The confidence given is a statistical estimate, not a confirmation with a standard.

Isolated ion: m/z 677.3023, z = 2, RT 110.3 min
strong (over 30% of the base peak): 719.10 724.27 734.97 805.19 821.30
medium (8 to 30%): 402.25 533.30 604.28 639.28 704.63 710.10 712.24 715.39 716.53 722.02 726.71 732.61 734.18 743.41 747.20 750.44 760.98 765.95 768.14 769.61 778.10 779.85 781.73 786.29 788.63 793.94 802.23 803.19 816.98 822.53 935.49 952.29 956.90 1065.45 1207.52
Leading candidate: DESSPYAAMLAAQ
ID confidence: 99%
Modifications: none | Formula: C57H88N14O22S | Calculated monoisotopic mass: 1352.5918 Da | Mass error: -1.3 ppm | Matched intensity: 24% | Residues whose order the peaks leave open: D1-S4, P5-A7
Ions assigned:
402.25	y4
533.30	y5
604.28	y6
821.30	b8
935.49	y9
952.29	b9
1065.45	b10
1207.52	b12

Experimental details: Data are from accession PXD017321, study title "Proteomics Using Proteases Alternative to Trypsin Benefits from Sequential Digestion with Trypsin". In terms of species, the sample is from Schizosaccharomyces pombe OY26. Sample details: strain: oy26; material: whole cell lysate; extract: in-gel digest with AspN. The peptides come from proteins digested with Asp-N. Run on LTQ Orbitrap Elite, fragmented with CID. The fragment scans are low resolution (about ±0.5 m/z).